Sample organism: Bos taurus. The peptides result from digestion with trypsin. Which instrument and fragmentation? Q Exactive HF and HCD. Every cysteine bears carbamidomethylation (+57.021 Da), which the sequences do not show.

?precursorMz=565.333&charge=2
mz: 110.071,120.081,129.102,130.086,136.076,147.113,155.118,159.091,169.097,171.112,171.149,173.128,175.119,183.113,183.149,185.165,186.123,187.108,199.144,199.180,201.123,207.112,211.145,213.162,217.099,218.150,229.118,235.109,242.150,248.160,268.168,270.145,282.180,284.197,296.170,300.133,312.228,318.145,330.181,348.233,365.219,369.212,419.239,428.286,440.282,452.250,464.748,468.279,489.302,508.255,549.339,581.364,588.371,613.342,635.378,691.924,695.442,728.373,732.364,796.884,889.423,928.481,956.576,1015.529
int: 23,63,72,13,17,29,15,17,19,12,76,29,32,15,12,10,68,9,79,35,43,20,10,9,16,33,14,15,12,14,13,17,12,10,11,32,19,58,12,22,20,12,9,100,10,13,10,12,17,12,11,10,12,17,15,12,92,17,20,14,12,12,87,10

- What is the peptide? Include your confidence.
  FSTVPAVPLAK
Estimated confidence: 99%

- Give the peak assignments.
  120.081 -> imm F, 129.102 -> y(1)-H2O, 130.086 -> y(1)-NH3, 147.113 -> y(1), 201.123 -> y(2)-NH3, 207.112 -> a(2), 217.099 -> b(2)-H2O, 218.150 -> y(2), 235.109 -> b(2), 268.168 -> internal VPA, 282.180 -> internal PLA, 318.145 -> b(3)-H2O, 348.233 -> y(7) 2+, 365.219 -> internal PAVP, 369.212 -> internal TVPA, 428.286 -> y(4), 549.339 -> internal PAVPLA, 581.364 -> y(6)-NH3, 695.442 -> y(7)

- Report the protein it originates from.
  Hydroxymethylglutaryl-CoA synthase, mitochondrial (HMGCS2, Q2KIE6), residues 36 to 46.

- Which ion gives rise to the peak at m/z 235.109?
  The m/z 235.109 peak is b(2), meaning the first 2 residues (FS), charge 1+.

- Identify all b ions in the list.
  b2.

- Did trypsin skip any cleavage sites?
  No missed cleavages.